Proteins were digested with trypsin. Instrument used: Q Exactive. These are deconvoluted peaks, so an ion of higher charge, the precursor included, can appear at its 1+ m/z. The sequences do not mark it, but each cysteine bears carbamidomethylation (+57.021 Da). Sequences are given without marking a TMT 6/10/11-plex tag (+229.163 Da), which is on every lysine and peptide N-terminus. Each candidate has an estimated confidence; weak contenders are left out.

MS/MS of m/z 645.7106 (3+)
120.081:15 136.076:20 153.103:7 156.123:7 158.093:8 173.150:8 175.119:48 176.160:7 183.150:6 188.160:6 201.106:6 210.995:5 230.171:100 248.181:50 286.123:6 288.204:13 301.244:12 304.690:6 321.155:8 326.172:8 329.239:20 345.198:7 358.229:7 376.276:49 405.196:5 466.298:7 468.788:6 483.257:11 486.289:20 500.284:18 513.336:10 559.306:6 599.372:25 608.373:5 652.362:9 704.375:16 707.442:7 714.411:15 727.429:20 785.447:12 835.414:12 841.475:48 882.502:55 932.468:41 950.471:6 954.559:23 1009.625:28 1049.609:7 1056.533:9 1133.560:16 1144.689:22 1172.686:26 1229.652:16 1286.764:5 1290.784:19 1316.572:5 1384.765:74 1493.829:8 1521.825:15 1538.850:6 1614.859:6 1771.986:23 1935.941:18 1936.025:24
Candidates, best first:
1. QQLQNLVPAGGSHK, firm, 99%
Modifications: only the fixed ones
Elemental formula: C79[13C]8H145N23[15N]2O24
Error: -0.2 ppm
Share of listed intensity explained: 34%
Bond coverage: 11 of 13
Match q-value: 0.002
Precursor neutral mass: 1934.110 Da
Order not shown by the fragments: G10-S12
Fragment ions:
cleaved tag: 230.171
y7: 882.502
y1: 376.276
b5: 841.475
b3: 599.372
b6: 954.559
b4: 727.429
b2: 486.289
y5: 714.411
y6: 785.447
y2: 513.336
b1: 358.229